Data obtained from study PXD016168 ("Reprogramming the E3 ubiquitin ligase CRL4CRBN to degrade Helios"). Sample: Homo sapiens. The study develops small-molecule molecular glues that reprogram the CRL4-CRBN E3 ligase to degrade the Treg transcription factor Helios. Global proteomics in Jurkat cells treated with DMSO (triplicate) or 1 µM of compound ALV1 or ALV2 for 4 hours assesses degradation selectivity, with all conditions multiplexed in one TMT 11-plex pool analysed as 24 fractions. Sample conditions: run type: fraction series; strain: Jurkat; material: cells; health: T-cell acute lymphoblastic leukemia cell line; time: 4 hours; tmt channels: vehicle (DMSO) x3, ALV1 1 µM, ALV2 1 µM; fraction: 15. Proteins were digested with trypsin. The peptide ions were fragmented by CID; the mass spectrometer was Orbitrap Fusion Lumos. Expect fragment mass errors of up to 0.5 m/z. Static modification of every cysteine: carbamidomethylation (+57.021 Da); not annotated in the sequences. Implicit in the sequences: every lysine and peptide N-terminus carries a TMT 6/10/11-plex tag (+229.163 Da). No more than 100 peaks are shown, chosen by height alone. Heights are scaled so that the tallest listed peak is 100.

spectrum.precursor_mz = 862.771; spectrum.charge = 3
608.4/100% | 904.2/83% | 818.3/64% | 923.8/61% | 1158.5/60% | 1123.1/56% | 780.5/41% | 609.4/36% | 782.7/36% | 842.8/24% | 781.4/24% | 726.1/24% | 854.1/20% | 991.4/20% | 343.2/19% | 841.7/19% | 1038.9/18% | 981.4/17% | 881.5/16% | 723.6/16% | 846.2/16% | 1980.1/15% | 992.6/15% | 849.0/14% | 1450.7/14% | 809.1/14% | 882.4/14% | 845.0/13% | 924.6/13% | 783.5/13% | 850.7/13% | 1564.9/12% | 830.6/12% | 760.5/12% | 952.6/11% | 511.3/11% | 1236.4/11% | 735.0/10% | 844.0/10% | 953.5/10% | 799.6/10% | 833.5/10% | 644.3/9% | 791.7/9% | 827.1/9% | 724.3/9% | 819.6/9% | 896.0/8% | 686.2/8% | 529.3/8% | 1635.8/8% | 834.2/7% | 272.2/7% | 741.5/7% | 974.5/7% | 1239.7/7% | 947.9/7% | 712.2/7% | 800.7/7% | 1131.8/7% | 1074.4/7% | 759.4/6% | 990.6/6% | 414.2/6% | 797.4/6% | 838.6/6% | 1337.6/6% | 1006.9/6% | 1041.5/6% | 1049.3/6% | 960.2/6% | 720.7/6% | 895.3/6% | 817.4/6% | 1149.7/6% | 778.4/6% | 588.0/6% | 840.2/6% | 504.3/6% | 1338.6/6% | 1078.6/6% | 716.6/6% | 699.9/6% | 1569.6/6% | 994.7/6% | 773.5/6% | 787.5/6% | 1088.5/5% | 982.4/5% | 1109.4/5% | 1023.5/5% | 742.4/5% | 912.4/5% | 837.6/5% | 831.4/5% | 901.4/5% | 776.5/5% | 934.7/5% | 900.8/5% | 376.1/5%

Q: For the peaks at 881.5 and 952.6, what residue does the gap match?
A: The distance between the peaks is 71.1, which fits the residue mass of alanine (A), 71.0.

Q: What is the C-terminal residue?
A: Arginine [R].

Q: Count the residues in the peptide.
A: Residues: 24.

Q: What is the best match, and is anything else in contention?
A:
1. ALTEDTMSSGDLLAATGDPPAAPR (firm)

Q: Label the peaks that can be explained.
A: 608.4: y6, 904.2: b16++, 818.3: b14++, 923.8: b17-H2O++, 1158.5: b22++, 780.5: y8, 609.4: y6 isotope, 782.7: b13++, 781.4: y8 isotope, 726.1: b12++, 991.4: b7, 343.2: y3, 1038.9: b19++, 881.5: y9, 723.6: y7, 992.6: b7 isotope, 1450.7: b12, 809.1: b14-H2O++, 952.6: y10, 511.3: y5, 644.3: b4, 272.2: y2, 741.5: b5-H2O, 759.4: b5, 1337.6: b11, 1338.6: b11 isotope, 773.5: b13-H2O++, 1023.5: y11

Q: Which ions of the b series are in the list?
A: b4, b5, b7, b11, b12, b13, b14, b16, b19 and b22.

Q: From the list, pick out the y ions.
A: y2, y3, y5, y6, y7, y8, y9, y10 and y11.